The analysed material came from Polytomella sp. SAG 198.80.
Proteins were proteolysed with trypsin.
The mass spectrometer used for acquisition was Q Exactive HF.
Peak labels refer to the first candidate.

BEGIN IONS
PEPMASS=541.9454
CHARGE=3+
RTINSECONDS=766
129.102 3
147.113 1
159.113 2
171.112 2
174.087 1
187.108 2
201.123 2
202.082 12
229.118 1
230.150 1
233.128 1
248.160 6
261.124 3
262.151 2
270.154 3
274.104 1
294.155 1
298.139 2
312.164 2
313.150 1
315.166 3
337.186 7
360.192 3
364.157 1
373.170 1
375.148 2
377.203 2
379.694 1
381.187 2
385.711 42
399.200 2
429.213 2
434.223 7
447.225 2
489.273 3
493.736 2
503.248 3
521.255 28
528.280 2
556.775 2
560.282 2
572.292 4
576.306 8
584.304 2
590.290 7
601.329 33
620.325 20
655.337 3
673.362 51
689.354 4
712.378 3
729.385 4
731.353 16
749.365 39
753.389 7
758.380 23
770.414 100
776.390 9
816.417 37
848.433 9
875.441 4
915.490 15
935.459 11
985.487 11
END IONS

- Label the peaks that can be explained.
  - 749.365: y7
- 521.255: y5
- 758.380: b7-H2O
- 620.325: y6
- 731.353: y7-H2O
- 202.082: b2
- 935.459: y9
- 776.390: b7
- 848.433: y8
- 434.223: y4
- 590.290: b5
- 248.160: y2
- 689.354: b6
- 503.248: y5-H2O
- 360.192: PYV internal
- 129.102: y1-H2O
- 312.164: b3-H2O
- 375.148: SGET internal
- 447.225: PYVS internal
- 377.203: y3
- 379.694: b7-H2O++
- 147.113: y1
- 313.150: b3-NH3
- 174.087: a2
- 274.104: SGE internal
- 373.170: EVSG internal
- 230.150: y2-H2O

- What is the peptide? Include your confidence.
  NSKPYVSVEVSGETK
Assignment confidence: confident, 99%

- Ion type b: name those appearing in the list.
  b2, b5, b6 and b7.

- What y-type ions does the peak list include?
  y1, y2, y3, y4, y5, y6, y7, y8 and y9.

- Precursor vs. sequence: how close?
  The calculated m/z equals 541.9457; accordingly, the error equals -0.5 ppm.

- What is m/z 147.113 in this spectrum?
  That peak, m/z 147.113, is y1: the last residue (K), charge 1+.